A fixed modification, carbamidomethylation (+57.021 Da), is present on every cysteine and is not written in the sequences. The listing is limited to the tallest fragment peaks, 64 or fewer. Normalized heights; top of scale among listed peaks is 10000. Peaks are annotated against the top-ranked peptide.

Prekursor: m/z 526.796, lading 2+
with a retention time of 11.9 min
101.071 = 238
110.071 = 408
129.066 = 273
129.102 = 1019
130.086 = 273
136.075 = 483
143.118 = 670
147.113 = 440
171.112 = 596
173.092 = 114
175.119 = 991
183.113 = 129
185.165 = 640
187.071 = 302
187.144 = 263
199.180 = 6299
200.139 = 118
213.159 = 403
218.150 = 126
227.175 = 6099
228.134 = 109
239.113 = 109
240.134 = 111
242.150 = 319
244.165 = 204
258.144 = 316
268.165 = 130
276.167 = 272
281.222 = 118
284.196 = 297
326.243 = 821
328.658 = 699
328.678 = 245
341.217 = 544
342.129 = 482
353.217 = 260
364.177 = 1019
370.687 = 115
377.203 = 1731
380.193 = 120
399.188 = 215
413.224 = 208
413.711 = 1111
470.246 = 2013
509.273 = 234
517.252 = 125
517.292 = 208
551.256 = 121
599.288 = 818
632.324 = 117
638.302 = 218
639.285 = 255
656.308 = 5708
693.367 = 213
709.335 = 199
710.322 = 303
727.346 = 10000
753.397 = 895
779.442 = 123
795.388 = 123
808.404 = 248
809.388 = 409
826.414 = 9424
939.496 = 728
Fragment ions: int(AG-CO) (101.071) | immonium H (110.071) | int(AG) (129.066) | int(VA-CO) (143.118) | int(VA) (171.112) | y1 (175.119) | int(LV-CO) (185.165) | int(GE) (187.071) | a2 (199.180) | int(LV) (213.159) | b2 (227.175) | int(VAG) (228.134) | int(HT) (239.113) | y2 (276.167) | int(LVA) (284.196) | b3 (326.243) | y6 2+ (328.658) | int(LVAG) (341.217) | y7 2+ (364.177) | y3 (413.224) | y8 2+ (413.711) | y4 (470.246) | y5 (599.288) | y6-H2O (638.302) | y6-NH3 (639.285) | y6 (656.308) | y7-H2O (709.335) | y7-NH3 (710.322) | y7 (727.346) | y8-H2O (808.404) | y8-NH3 (809.388) | y8 (826.414) | y9 (939.496)
Assignment: LLVAGEGHTR (near certain, 99%)
Modifications: none
Molecular formula: C45H77N15O14
Bond coverage: 9 of 9
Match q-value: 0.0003
Protein's organism: Homo sapiens
Observed mass: 1051.577 Da
Order taken from the database: none

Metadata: Source organism: Homo sapiens. Conditions of this sample: material: right atrium biopsy; clinical group: mitral valve regurgitation; fraction: 8. Enzyme: trypsin. The instrument was Q Exactive, and the fragmentation method was HCD.